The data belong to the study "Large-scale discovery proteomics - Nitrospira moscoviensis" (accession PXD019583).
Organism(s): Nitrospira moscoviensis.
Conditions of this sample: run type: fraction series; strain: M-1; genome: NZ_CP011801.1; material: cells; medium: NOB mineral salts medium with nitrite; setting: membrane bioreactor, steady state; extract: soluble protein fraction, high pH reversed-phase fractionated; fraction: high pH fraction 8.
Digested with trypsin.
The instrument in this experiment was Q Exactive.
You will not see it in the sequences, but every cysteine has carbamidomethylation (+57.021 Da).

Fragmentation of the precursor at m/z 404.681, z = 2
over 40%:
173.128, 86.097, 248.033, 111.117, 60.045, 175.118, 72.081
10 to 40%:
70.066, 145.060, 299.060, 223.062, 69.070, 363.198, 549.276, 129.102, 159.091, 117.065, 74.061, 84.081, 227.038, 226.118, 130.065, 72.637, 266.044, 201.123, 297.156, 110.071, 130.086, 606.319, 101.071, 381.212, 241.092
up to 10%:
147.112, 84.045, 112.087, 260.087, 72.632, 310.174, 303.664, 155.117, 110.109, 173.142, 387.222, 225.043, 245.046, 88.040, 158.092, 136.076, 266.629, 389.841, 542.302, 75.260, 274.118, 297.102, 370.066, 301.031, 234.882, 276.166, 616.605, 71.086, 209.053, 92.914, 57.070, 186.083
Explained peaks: 175.118: y1 +R, 276.166: y2 +T, 363.198: y3 +S, 549.276: y4 +W, 145.060: b2 +SG, 260.087: b3 +D, 158.092: y1-NH3, 266.629: y4-NH3++, 60.045: a1, 117.065: a2, 74.061: T immonium, 88.040: D immonium, 112.087: R-NH3 immonium, 159.091: W immonium
Potential peptides:
#1 SGDWSTR (0.99)
Elemental formula: C33H49N11O13 | Theoretical neutral mass: 807.3511 Da | Share of listed intensity explained: 26% | Cleavages seen: 5 of 6 | Protein match: DUF1207 domain-containing protein (NITMOv2_3970, A0A0K2GHL1) | Organism: Nitrospira moscoviensis | Order taken from the database: S1-G2